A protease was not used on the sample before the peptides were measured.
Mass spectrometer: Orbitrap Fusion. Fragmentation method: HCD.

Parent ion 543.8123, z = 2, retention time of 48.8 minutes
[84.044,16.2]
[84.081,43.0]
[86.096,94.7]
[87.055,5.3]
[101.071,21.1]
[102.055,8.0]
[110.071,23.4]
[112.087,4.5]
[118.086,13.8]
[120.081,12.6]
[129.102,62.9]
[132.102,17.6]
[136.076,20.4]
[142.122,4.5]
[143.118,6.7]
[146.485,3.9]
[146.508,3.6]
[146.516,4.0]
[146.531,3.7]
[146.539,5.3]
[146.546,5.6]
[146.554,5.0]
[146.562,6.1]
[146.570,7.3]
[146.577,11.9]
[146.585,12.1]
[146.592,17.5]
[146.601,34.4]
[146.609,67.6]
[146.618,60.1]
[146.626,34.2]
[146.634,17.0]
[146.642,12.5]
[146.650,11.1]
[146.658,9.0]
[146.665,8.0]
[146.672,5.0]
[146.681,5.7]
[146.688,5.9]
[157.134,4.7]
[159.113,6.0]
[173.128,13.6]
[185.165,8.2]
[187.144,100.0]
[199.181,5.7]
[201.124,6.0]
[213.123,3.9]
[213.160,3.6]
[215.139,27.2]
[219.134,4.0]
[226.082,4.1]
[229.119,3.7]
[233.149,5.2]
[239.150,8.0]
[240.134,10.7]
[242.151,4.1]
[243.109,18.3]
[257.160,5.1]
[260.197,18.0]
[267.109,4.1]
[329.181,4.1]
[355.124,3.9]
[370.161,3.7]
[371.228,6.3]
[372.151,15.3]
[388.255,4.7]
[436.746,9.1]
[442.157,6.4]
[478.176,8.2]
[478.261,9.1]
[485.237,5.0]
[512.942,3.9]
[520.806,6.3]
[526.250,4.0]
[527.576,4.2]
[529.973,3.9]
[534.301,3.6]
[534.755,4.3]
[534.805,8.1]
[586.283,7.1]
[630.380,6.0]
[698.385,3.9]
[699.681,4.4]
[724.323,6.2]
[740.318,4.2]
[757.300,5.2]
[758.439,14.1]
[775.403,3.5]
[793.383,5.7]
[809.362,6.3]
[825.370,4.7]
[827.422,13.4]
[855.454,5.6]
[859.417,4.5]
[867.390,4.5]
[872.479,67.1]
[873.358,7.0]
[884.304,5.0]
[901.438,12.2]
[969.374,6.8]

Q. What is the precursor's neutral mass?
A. Take the m/z, subtract 1.00728, multiply what remains by 2, and you get 1085.610 Da.

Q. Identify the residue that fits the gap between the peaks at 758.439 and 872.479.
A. The gap is 114.040, which matches asparagine (N), residue mass 114.043.

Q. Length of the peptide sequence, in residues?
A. 9 residues.

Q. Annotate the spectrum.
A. [(84.044, "immonium E-18"), (84.081, "immonium K-17"), (86.096, "immonium L/I"), (87.055, "immonium N"), (101.071, "immonium Q"), (102.055, "immonium E"), (132.102, "y1"), (187.144, "a2"), (215.139, "b2"), (260.197, "y2"), (329.181, "b3"), (371.228, "y3-17"), (372.151, "NQE internal"), (388.255, "y3"), (436.746, "y7^2"), (478.261, "b8^2"), (485.237, "INQE internal"), (534.805, "precursor-18^2"), (586.283, "b5"), (630.380, "y5"), (758.439, "y6"), (827.422, "b7"), (855.454, "y7-17"), (872.479, "y7")]

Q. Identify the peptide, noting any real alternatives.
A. TINQEIQKI
Chance of being right: 99%

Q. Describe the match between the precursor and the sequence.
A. theoretical_mz=543.8113; error=+1.8 ppm.

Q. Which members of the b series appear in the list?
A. b2, b3, b5, b7 and b8.

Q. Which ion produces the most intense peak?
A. The m/z 187.144 peak is a2, meaning the first 2 residues (TI), charge 1+, minus CO.